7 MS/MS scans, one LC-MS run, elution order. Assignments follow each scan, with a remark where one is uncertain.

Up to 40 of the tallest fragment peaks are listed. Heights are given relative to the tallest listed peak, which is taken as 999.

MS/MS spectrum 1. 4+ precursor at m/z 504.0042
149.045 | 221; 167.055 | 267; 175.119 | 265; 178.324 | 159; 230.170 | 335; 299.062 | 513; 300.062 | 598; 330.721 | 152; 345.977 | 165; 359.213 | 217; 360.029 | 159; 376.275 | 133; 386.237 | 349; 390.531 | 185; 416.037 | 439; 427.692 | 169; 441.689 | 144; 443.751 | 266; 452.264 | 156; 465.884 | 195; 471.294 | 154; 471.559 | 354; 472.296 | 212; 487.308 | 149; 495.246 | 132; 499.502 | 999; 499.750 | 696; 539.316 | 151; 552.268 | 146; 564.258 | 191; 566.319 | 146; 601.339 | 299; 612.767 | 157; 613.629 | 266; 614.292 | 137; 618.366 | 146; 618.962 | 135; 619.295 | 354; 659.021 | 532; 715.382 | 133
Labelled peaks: 175.119 is y1+ +R; 330.721 is y3++ +QK[TMT6plex]; 452.264 is y5++ +NE; 566.319 is y7++ +VE; 471.559 is y9+++ +NE[Cation:Ca]; 552.268 is y11+++ +LE; 359.213 is b1+ +[TMT6plex]-E; 472.296 is b2+ +L; 601.339 is b3+ +E; 715.382 is b4+ +N; 386.237 is y4-H2O++; 443.751 is y5-NH3++; 499.502 is prec-H2O++++; 499.750 is prec-NH3++++; 230.170 is cleaved tag
Assignment: [TMT6plex]-ELENEVENEQK[TMT6plex]R and a calcium ion in place of two protons (+37.947 Da), position not fixed by the fragments - very likely, 90%

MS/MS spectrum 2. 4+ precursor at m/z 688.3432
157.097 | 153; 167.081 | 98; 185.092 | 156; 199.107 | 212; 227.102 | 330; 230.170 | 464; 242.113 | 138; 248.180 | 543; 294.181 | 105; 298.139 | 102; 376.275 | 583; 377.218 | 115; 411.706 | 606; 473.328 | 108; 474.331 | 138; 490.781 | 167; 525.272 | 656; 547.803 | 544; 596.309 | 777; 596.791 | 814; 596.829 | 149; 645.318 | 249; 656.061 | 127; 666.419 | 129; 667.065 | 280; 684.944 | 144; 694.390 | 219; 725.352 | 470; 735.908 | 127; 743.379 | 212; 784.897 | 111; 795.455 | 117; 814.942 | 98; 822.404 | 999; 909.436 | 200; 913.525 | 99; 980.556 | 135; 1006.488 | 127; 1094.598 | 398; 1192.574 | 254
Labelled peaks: 376.275 is y1+ +K[TMT6plex]; 525.272 is y2+ +C[Methylthio]; 596.309 is y3+ +A; 725.352 is y4+ +E; 822.404 is y5+ +P; 411.706 is y5++; 909.436 is y6+ +S; 1006.488 is y7+ +P; 1192.574 is b11+; 596.791 is b11++; 645.318 is b12++ +P; 743.379 is b14++ +PV; 784.897 is b15-H2O++; 157.097 is int(PS-CO); 167.081 is int(PS-H2O); 185.092 is int(PS); 199.107 is int(PE-CO); 227.102 is int(PE); 242.113 is int(GPS); 294.181 is int(PPV); 298.139 is int(PEA); 230.170 is cleaved tag
Assignment: EVPGRSHSLDNPPVTTGPSPEAC[Methylthio]K[TMT6plex] - very likely, 90%
Calculated mass: 2749.3366 Da | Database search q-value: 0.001

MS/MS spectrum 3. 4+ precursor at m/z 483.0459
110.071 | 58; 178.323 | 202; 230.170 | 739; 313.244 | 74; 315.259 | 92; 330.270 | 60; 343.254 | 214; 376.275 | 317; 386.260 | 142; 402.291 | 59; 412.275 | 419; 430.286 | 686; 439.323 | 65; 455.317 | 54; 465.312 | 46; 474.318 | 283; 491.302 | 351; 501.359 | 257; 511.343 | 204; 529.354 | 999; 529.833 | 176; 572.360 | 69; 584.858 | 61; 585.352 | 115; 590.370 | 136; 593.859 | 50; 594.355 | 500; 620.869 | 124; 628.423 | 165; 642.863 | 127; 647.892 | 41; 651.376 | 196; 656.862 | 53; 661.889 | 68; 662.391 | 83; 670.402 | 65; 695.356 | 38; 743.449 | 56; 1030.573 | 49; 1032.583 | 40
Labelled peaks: 376.275 is y1+ +K[TMT6plex]; 491.302 is y2+ +D; 590.370 is y3+ +V; 474.318 is y4++ +K[TMT6plex]; 529.833 is y5++ +E[Dehydrated]; 593.859 is y6++ +Q; 651.376 is y7++ +D; 343.254 is b1+ +[TMT6plex]-L; 430.286 is b2+ +S; 529.354 is b3+ +V; 628.423 is b4+ +V; 743.449 is b5+ +D; 670.402 is b8++ +QE[Dehydrated]K[TMT6plex]; 572.360 is y3-H2O+; 465.312 is y4-H2O++; 584.858 is y6-H2O++; 585.352 is y6-NH3++; 642.863 is y7-NH3++; 412.275 is b2-H2O+; 511.343 is b3-H2O+; 661.889 is b8-NH3++; 315.259 is a1+; 402.291 is a2+; 501.359 is a3+; 230.170 is cleaved tag; 662.391 is b8-NH3++ iso1
Assignment: [TMT6plex]-LSVVDQE[Dehydrated]K[TMT6plex]VDK[TMT6plex] - very likely, 90%
Calculated mass: 1928.1551 Da | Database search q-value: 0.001

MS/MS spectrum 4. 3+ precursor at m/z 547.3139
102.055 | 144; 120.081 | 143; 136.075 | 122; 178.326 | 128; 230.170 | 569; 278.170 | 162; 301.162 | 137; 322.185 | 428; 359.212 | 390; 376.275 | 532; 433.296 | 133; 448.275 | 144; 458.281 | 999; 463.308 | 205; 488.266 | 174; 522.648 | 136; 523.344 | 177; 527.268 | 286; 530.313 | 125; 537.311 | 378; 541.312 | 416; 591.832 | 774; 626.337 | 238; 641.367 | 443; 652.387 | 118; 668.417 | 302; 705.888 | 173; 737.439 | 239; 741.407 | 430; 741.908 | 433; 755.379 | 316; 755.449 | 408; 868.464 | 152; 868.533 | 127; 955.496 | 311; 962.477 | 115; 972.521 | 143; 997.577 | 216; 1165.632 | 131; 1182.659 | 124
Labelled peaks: 301.162 is y3+ +GS[Dehydrated]R; 322.185 is y6++ +VSR; 972.521 is y9+ +SLE; 1182.659 is y11+ +PI; 591.832 is y11++; 641.367 is y12++ +V; 359.212 is b1+ +[TMT6plex]-E; 458.281 is b2+ +V; 668.417 is b4+ +PI; 755.449 is b5+ +S; 868.533 is b6+ +L; 997.577 is b7+ +E; 527.268 is y5-NH3+; 626.337 is y6-NH3+; 755.379 is y7-NH3+; 868.464 is y8-NH3+; 955.496 is y9-NH3+; 1165.632 is y11-NH3+; 737.439 is b5-H2O+; 541.312 is prec-H2O+++; 102.055 is E immonium; 230.170 is cleaved tag
Assignment: [TMT6plex]-EVPISLEVSRGS[Dehydrated]R - likely, 75%; alternatively [TMT6plex]-EVPISLEVS[Dehydrated]RGSR - long shot, 10%
These differ only in where the modification sits.

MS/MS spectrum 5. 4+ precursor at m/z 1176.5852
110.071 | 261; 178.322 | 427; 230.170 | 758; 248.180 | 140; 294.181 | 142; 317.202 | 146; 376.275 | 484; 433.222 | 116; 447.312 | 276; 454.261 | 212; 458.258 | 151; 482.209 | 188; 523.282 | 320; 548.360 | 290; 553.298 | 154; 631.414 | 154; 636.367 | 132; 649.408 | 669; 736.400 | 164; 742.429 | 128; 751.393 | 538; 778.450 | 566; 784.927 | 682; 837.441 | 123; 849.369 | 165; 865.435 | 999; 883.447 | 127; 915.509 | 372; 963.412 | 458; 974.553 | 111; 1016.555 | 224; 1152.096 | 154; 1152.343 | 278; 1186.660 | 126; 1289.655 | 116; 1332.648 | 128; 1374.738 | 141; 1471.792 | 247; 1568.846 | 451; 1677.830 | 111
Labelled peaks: 376.275 is y1+ +K[TMT6plex]; 447.312 is y2+ +A; 548.360 is y3+ +T; 649.408 is y4+ +T; 778.450 is y5+ +E; 915.509 is y6+ +H; 458.258 is y6++; 1016.555 is y7+ +T; 1186.660 is y9+ +GL; 1374.738 is y11+ +ST; 1471.792 is y12+ +P; 736.400 is y12++; 1568.846 is y13+ +P; 784.927 is y13++; 317.202 is b1+ +[TMT6plex]-S; 454.261 is b2+ +H; 849.369 is b5+ +S[Phospho]LD; 963.412 is b6+ +N; 482.209 is b6++; 523.282 is b3-H3PO4+; 636.367 is b4-H3PO4+; 751.393 is b5-H3PO4+; 865.435 is b6-H3PO4+; 433.222 is b6-H3PO4++; 294.181 is int(PPV); 553.298 is int(PPVTTG); 110.071 is H immonium; 230.170 is cleaved tag
Assignment: [TMT6plex]-SHS[Phospho]LDNPPVTTGPSPEAC[Methylthio]K[TMT6plex]EQLLFPPSTGLTHETTAK[TMT6plex] at M+2 - likely, 65%; alternatively [TMT6plex]-SHS[Phospho]LDNPPVTTGPSPEAC[Methylthio]K[TMT6plex]EQ[Deamidated]LLFPPSTGLTHETTAK[TMT6plex] at M+1 - long shot, 25%
Either deamidation, or the instrument picked a heavier isotope.

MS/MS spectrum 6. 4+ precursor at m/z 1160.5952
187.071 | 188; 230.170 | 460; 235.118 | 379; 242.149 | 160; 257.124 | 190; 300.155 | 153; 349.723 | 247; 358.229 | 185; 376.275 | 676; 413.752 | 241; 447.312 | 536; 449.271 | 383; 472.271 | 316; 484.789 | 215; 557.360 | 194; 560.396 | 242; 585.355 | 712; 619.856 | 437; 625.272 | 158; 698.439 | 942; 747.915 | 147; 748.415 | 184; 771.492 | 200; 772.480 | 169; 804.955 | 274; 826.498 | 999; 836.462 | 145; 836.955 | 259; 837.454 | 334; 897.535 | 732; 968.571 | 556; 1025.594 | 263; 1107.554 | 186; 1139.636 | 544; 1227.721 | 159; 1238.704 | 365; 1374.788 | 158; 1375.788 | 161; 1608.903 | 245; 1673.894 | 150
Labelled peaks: 376.275 is y1+ +K[TMT6plex]; 447.312 is y2+ +A; 560.396 is y3+ +L; 836.955 is y12++; 358.229 is b1+ +[TMT6plex]-Q; 472.271 is b2+ +N; 585.355 is b3+ +L; 698.439 is b4+ +L; 826.498 is b5+ +Q; 897.535 is b6+ +A; 968.571 is b7+ +A; 1025.594 is b8+ +G; 1139.636 is b9+ +N; 1238.704 is b10+ +V; 772.480 is y5-CH4SO+; 1227.721 is y9-CH4SO+; 1374.788 is y10-CH4SO+; 1608.903 is y12-CH4SO+; 804.955 is y12-CH4SO++; 557.360 is a3+; 187.071 is int(GE); 235.118 is int(PH); 242.149 is int(LQ); 257.124 is int(QQ); 300.155 is int(GEL); 625.272 is int(PHFQD); 230.170 is cleaved tag; 837.454 is y12++ iso1; 1375.788 is y10-CH4SO+ iso1
Assignment: [TMT6plex]-QNLLQAAGNVGQASGELLQQIGESDTDPHFQDVLM[Oxidation]Q[Deamidated]LAK[TMT6plex] - toss-up, 45%; alternatively [TMT6plex]-QNLLQAAGNVGQASGELLQQIGESDTDPHFQDVLM[Oxidation]QLAK[TMT6plex] at M+1 - long shot, 20%; alternatively [TMT6plex]-QNLLQAAGNVGQASGELLQ[Deamidated]QIGESDTDPHFQDVLM[Oxidation]QLAK[TMT6plex] - long shot, 5%; alternatively [TMT6plex]-QNLLQAAGNVGQASGELLQQ[Deamidated]IGESDTDPHFQDVLM[Oxidation]QLAK[TMT6plex] - long shot, 5%

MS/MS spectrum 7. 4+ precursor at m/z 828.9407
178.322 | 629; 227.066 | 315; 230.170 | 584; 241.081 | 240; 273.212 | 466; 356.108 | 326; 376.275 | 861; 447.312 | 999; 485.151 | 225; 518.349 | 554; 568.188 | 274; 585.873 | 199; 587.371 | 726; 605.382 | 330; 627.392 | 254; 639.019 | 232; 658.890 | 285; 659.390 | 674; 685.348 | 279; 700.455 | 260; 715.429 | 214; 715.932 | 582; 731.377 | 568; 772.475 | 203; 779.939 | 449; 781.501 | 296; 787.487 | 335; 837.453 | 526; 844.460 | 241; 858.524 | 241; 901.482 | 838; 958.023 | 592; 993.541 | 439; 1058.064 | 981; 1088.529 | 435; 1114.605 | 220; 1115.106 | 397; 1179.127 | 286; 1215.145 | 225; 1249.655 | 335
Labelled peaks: 376.275 is y1+ +K[TMT6plex]; 447.312 is y2+ +A; 518.349 is y3+ +A; 605.382 is y4+ +S; 731.377 is b5+; 844.460 is b6+ +L; 1088.529 is b8+ +ED; 779.939 is b10++ +LK[TMT6plex]; 837.453 is b11++ +D; 901.482 is b12++ +Q; 958.023 is b13++ +I; 993.541 is b14++ +A; 1058.064 is b15++ +Q[Deamidated]; 1114.605 is b16++ +L; 1179.127 is b17++ +E; 587.371 is y4-H2O+; 700.455 is y5-H2O+; 787.487 is y6-H3PO4+; 858.524 is y7-H3PO4+; 230.170 is cleaved tag; 1115.106 is b16++ iso1
Assignment: [TMT6plex]-SLEGDLEDLK[TMT6plex]DQIAQ[Deamidated]LEAS[Phospho]LSAAK[TMT6plex] - toss-up, 45%; alternatively [TMT6plex]-SLEGDLEDLK[TMT6plex]DQIAQLEASLS[Phospho]AAK[TMT6plex] at M+1 - toss-up, 40%

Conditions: Origin (species): Mus musculus. Recorded for this sample: strain: C57BL/6J; material: quadriceps muscle; extract: TiO2 phosphopeptide enrichment (acetyl-lysine flow-through); sex: female; mixed groups: young, aged, aged + Corylin, pooled reference. Proteolysis: trypsin. Source instrument: Orbitrap Fusion Lumos.